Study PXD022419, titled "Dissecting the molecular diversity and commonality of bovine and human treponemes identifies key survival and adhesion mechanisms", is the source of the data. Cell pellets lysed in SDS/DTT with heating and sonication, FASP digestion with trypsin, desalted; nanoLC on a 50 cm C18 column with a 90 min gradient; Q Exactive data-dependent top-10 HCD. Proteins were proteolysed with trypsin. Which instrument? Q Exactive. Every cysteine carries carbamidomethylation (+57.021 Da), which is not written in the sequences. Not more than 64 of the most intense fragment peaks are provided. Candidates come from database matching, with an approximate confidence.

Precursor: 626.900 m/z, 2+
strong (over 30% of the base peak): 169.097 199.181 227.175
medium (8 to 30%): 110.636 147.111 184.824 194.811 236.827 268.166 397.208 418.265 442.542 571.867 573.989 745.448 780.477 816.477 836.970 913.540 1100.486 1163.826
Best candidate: ILIPAVEVSAIK
Confidence in the match: 99%
PTMs: none
Molecular formula: C59H105N13O16
Explained intensity: 69%
Backbone bonds with an ion: 6 of 11
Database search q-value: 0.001
From protein: Sodium/calcium exchanger membrane region domain-containing protein (HMPREF9195_00086, A0AA87TG00)
Location: 206-217
Order taken from the database: V6-V8, S9-I11
Assignments: 147.11 = y1, 418.27 = y4, 745.45 = y7, 816.48 = y8, 913.54 = y9, 227.18 = b2, 199.18 = a2, 169.10 = internal PA, 268.17 = internal PAV, 397.21 = internal PAVE